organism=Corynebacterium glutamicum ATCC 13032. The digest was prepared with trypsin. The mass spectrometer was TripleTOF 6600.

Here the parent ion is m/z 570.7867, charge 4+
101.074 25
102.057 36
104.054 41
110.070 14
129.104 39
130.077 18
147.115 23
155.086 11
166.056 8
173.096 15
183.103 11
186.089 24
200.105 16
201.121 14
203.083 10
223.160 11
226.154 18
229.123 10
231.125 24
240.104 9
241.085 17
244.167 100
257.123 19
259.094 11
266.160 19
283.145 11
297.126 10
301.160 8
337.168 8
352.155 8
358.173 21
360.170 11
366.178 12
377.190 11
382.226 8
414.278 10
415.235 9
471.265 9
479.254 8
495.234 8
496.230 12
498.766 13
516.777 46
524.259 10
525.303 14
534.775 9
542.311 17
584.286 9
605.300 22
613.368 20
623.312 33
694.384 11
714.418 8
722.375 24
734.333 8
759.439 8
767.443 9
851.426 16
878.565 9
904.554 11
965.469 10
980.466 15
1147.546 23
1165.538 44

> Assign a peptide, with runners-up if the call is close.
KHIDEVEEAGGMAQATAQGIPK (prob. 0.99)

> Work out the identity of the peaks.
104.054 -> imm(M), 110.070 -> imm(H), 129.104 -> y1-H2O, 147.115 -> y1, 186.089 -> internal AGG, 226.154 -> y2-H2O, 244.167 -> y2, 257.123 -> internal AQG, 266.160 -> b2, 358.173 -> internal TAQG, 366.178 -> internal HID, 414.278 -> y4, 525.303 -> y5-NH3, 605.300 -> b5-H2O, 613.368 -> y6, 623.312 -> b5, 694.384 -> a6, 714.418 -> y7, 722.375 -> b6, 767.443 -> y8-H2O, 851.426 -> b7, 980.466 -> b8, 1147.546 -> b11-H2O, 1165.538 -> b11

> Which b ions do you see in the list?
b2, b5, b6, b7, b8 and b11.

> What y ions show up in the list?
y1, y2, y4, y6 and y7.

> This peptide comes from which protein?
methylmalonyl-CoA mutase (Cgl1529, Q8NQA9), residues 418 to 439.